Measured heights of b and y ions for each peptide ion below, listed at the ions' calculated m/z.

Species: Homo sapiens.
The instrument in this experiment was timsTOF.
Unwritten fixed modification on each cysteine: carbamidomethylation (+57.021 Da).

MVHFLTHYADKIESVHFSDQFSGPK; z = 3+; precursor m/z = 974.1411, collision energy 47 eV
368.175,247 b3;
515.244,421 b4;
515.252,114 b8^2+;
575.270,999 y10^2+;
628.328,536 b5;
663.346,175 y6;
728.874,518 b12^2+;
729.375,451 b6;
732.841,488 y13^2+;
778.373,108 y7;
793.395,307 b13^2+;
836.911,355 b14^2+;
853.431,518 y15^2+;
866.434,307 b7;
886.445,162 b15^2+;
954.975,283 b16^2+;
1012.473,271 y9;
1147.048,72 y20^2+;
1149.532,54 y10;
1215.562,313 b10;
1248.601,229 y11;
1277.124,403 y22^2+

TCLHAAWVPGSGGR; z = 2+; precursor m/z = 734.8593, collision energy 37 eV
530.268,999 y6;
583.266,824 b5;
629.337,608 y7;
815.416,721 y8;
840.382,700 b7;
886.453,803 y9;
939.451,793 b8;
957.490,443 y10;
1094.549,371 y11

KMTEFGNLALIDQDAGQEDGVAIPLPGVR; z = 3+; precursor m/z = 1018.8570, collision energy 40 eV
428.262,619 y4;
496.747,748 b9^2+;
541.346,528 y5;
609.831,999 b11^2+;
638.398,451 y6;
704.383,354 y14^2+;
751.482,599 y7;
788.887,586 b14^2+;
808.366,458 b7;
822.520,722 y8;
916.946,464 b17^2+;
918.958,445 y18^2+;
921.450,161 b8;
921.588,419 y9;
975.500,316 y19^2+;
978.609,406 y10;
981.467,71 b18^2+;
992.487,348 b9;
1038.981,380 b19^2+;
1067.491,187 b20^2+;
1093.636,226 y11;
1105.571,548 b10;
1117.026,612 b21^2+;
1152.544,354 b22^2+;
1209.086,509 b23^2+;
1218.655,284 b11;
1222.679,264 y12;
1314.155,342 b25^2+;
1333.682,219 b12;
1407.759,303 y14

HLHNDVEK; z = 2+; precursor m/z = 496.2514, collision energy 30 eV
490.251,111 y4;
502.252,323 b4;
604.294,999 y5;
617.279,280 b5;
741.353,164 y6;
854.437,425 y7

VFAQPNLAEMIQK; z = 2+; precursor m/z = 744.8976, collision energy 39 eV
247.144,597 b2;
275.171,356 y2;
318.181,626 b3;
388.255,184 y3;
446.240,482 b4;
519.296,999 y4;
543.293,207 b5;
648.339,132 y5;
657.336,339 b6;
719.376,379 y6;
770.420,396 b7;
832.460,373 y7;
841.457,471 b8;
946.503,281 y8;
1043.555,344 y9;
1171.614,500 y10;
1242.651,138 y11

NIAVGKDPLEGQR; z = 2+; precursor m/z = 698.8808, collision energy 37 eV
228.134,91 b2;
299.171,397 b3;
360.199,158 y3;
398.240,63 b4;
455.261,135 b5;
489.242,77 y4;
583.356,139 b6;
602.326,166 y5;
698.383,136 b7;
699.378,999 y6;
814.405,239 y7;
908.520,44 b9;
942.500,80 y8;
999.522,327 y9;
1037.563,86 b10;
1098.590,75 y10;
1169.627,130 y11

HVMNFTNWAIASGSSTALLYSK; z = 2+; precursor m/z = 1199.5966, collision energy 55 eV
510.292,833 y4;
623.376,999 y5;
694.413,684 y6;
969.525,462 y9;
1026.547,426 y10

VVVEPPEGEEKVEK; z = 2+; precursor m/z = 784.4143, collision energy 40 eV
199.144,999 b2;
298.213,808 b3;
427.255,473 b4;
503.319,435 y4;
524.308,313 b5;
632.361,465 y5;
818.425,69 y7;
1044.521,420 y9;
1141.573,511 y10;
1270.616,137 y11;
1369.685,175 y12

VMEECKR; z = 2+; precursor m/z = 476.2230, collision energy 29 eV
231.116,669 b2;
303.214,429 y2;
463.245,366 y3;
592.287,884 y4;
721.330,999 y5;
852.370,309 y6

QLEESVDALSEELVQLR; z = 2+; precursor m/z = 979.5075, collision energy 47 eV
371.193,999 b3;
416.262,508 y3;
500.235,801 b4;
515.330,482 y4;
587.267,603 b5;
628.414,646 y5;
686.336,560 b6;
757.457,491 y6;
801.362,448 b7;
872.400,344 b8;
886.499,465 y7;
973.531,904 y8;
985.484,181 b9;
1072.516,224 b10;
1086.615,612 y9;
1157.652,112 y10;
1201.558,396 b11;
1272.679,758 y11;
1371.748,77 y12;
1458.780,77 y13

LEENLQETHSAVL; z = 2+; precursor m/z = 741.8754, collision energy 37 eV
243.134,596 b2;
372.177,999 b3;
486.219,756 b4;
526.298,562 y5;
599.304,529 b5;
627.346,621 y6;
727.362,495 b6;
756.389,243 y7;
856.405,277 b7;
884.447,193 y8;
997.531,260 y9;
1111.574,411 y10;
1181.543,520 b10;
1240.617,621 y11;
1252.580,495 b11

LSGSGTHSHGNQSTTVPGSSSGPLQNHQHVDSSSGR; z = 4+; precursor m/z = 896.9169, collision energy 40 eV
612.279,745 y11^2+;
726.827,999 b15^2+;
727.337,827 b8;
776.361,573 b16^2+;
896.914,868 b19^2+;
896.920,164 y17^2+;
1017.473,418 y20^2+

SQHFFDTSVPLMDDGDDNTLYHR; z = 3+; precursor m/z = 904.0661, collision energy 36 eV
312.178,383 y2;
402.212,780 y6^2+;
459.725,650 y7^2+;
475.241,240 y3;
500.225,999 b4;
545.749,958 y9^2+;
588.325,424 y4;
603.263,329 y10^2+;
630.306,540 b11^2+;
647.294,370 b5;
689.373,287 y5;
762.321,445 b6;
803.416,527 y6;
831.365,465 y14^2+;
863.368,68 b7;
924.415,410 y16^2+;
950.400,205 b8;
974.939,657 y17^2+;
1032.452,465 y18^2+;
1033.470,130 y8;
1049.469,130 b9;
1090.491,260 y9;
1200.010,274 b21^2+;
1205.518,452 y10;
1248.050,322 y21^2+;
1320.545,315 y11

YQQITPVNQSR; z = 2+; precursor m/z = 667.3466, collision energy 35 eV
262.151,640 y2;
292.129,416 b2;
420.188,973 b3;
504.252,397 y4;
533.272,442 b4;
700.374,999 y6;
801.421,538 y7;
914.505,371 y8;
1042.564,416 y9;
1072.542,737 b9